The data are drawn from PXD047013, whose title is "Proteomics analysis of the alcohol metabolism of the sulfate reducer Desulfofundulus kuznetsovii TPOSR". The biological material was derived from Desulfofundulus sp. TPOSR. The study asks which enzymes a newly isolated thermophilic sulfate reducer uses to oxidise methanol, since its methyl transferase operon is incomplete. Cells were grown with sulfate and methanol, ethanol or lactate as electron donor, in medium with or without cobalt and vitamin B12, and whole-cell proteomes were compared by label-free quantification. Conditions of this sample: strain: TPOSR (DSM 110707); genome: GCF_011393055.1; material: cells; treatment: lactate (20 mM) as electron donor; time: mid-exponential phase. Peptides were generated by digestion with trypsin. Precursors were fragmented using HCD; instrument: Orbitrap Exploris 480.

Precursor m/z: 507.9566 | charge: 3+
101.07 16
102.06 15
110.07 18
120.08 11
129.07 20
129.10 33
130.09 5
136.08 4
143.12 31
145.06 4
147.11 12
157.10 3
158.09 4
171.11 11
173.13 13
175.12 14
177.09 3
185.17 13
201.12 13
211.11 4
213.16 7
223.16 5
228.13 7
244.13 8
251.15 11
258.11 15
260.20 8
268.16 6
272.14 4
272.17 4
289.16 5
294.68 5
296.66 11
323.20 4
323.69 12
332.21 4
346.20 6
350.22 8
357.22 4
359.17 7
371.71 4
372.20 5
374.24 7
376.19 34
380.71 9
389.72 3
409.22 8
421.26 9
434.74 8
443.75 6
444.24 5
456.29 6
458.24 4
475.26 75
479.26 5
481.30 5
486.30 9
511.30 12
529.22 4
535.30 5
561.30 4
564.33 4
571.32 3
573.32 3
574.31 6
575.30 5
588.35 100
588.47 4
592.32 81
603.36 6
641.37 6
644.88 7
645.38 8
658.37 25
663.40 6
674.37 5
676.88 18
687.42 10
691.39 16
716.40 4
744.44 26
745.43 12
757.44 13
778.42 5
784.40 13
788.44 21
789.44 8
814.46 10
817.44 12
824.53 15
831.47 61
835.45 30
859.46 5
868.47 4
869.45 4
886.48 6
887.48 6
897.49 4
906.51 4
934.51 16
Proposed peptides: {"HLVANGVSGVIVSNR": 0.99}
Molecular formula: C65H112N22O20 | Error: +3.7 ppm | Intensity explained: 62% | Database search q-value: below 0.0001 | Order taken from the database: H1-L2
Marked peaks: y1 at 175.12, y2 at 289.16, y3 at 376.19, y4 at 475.26, y5 at 588.35, y5^2 at 294.68, y6 at 687.42, y7 at 744.44, y8 at 831.47, b2 at 251.15, b3 at 350.22, b4 at 421.26, b5 at 535.30, b5^2 at 268.16, b6 at 592.32, b6^2 at 296.66, b7 at 691.39, b7^2 at 346.20, b8 at 778.42, b8^2 at 389.72, b9 at 835.45, b10 at 934.51, b14^2 at 674.37, y1-NH3 at 158.09, y2-NH3 at 272.14, y3-NH3 at 359.17, y4-NH3 at 458.24, y5-NH3 at 571.32, b3-H2O at 332.21, b6-H2O at 574.31, b8-H2O^2 at 380.71, b9-H2O at 817.44, b9-H2O^2 at 409.22, a2 at 223.16, a6 at 564.33, a7 at 663.40, GV-CO internal at 129.10, VA-CO internal at 143.12, SG internal at 145.06, GV internal at 157.10, VA internal at 171.11, LV-CO internal at 185.17, LV internal at 213.16, GVS internal at 244.13, immonium H at 110.07